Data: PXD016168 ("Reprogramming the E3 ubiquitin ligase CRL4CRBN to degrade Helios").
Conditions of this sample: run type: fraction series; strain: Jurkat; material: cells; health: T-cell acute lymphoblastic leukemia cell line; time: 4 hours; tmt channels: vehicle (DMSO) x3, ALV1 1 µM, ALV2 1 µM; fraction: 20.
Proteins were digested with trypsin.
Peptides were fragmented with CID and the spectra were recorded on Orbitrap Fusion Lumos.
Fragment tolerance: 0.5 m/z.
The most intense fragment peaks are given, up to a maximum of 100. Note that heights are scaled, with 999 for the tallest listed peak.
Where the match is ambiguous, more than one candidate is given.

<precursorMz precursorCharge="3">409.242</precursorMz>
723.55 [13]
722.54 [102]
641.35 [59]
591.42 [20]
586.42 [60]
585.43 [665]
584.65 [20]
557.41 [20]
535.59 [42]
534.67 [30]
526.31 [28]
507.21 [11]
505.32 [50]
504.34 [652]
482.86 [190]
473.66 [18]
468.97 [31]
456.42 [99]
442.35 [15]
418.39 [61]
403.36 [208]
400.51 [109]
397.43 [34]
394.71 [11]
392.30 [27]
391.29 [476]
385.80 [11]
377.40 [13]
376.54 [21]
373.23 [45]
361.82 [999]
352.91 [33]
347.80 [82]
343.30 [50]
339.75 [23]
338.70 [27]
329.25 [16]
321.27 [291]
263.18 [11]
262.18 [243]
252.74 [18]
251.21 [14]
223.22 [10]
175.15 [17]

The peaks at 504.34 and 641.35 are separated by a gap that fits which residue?
A gap of 137.01 fits histidine (H), residue mass 137.06.

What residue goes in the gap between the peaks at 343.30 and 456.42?
That is a gap of 113.12, so it matches leucine or isoleucine (L/I) (residue mass 113.08).

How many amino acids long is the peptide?
Length: 8 residues.

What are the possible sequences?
{"[+229.1629]-ILEHLESR": 0.99}

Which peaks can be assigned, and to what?
mz,ion
262.18,y2
321.27,y5^2
343.30,b1
352.91,b4-H2O^2
361.82,b4^2
373.23,y3-H2O
391.29,y3
392.30,y3+i
403.36,precursor-H2O^3
418.39,b5^2
456.42,b2
482.86,b6^2
504.34,y4
505.32,y4+i
526.31,b7^2
557.41,a3
585.43,b3
586.42,b3+i
641.35,y5
722.54,b4
723.55,b4+i